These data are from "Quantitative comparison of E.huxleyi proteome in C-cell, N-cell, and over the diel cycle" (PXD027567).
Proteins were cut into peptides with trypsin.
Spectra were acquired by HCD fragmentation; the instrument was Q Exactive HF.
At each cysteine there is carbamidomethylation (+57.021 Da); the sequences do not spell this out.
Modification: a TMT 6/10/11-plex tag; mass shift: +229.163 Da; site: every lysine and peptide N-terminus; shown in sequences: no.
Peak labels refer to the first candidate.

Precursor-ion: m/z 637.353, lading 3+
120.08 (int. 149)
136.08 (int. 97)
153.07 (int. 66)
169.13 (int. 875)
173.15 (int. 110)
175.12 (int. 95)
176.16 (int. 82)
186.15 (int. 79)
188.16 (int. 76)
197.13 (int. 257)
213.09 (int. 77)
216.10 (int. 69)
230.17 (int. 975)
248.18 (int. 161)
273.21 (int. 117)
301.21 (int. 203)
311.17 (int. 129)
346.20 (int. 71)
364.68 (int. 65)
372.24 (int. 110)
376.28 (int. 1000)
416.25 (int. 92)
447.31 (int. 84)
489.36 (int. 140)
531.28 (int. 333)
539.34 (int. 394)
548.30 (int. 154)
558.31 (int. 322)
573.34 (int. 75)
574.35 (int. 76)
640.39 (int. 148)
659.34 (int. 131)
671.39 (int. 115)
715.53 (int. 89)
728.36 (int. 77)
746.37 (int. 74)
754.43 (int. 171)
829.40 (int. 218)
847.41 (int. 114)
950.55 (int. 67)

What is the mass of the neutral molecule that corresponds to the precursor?
1909.037 Da, the result of (m/z minus 1.00728) times 3.

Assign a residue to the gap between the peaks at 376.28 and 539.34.
The gap is 163.06, which matches tyrosine (Y), residue mass 163.06.

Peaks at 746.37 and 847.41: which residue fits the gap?
The spacing of 101.04 matches threonine (T), whose residue mass is 101.05.

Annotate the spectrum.
136.08 = Y immonium, 230.17 = whole tag, 311.17 = int PVN, 376.28 = y1, 416.25 = b1, 531.28 = b2, 539.34 = y2, 640.39 = y3, 659.34 = b3, 728.36 = b4-H2O, 746.37 = b4, 754.43 = y4, 829.40 = b5-H2O, 847.41 = b5, 950.55 = y6

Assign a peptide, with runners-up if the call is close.
- WDQSTIPVNTYK (prob. 99%)

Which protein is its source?
ferredoxin--NADP(+) reductase (EMIHUDRAFT_361737, R1FYC1), residues 81 to 92 (not unique: other genes encoding it, 5).

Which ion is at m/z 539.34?
The ion at m/z 539.34 is y2, corresponding to the last 2 residues (YK), charge 1+.

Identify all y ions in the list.
y1, y2, y3, y4 and y6.

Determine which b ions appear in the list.
b1, b2, b3, b4 and b5.